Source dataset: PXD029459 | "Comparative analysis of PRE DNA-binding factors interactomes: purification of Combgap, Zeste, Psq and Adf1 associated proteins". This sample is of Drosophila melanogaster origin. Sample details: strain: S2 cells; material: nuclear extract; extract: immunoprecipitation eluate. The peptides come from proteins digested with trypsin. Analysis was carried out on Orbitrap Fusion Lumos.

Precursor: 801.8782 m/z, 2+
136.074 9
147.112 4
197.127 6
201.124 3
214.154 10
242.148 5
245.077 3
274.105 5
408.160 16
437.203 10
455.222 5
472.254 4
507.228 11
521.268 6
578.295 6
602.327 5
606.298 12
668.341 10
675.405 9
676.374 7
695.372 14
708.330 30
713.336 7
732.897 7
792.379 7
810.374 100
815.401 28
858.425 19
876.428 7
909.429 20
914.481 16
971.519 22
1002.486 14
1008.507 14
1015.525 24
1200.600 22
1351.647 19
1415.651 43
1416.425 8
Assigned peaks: 147.11 y1+, 274.11 b3+, 521.27 y4+, 668.34 y5+, 815.40 y6+, 914.48 y7+, 1015.53 y8+, 1200.60 y10+
Proposed peptide: SADEGQTVFFTC(cam)LK (99%)
Chemical formula: C70H107N17O24S; Calculated mass: 1601.7396 Da; Precursor mass error: +1.4 ppm; Bond coverage: 8 of 13; Protein's organism: Drosophila melanogaster; Neutral mass: 1601.742 Da; Order not shown by the fragments: S1-D3, G5-Q6, T11-L13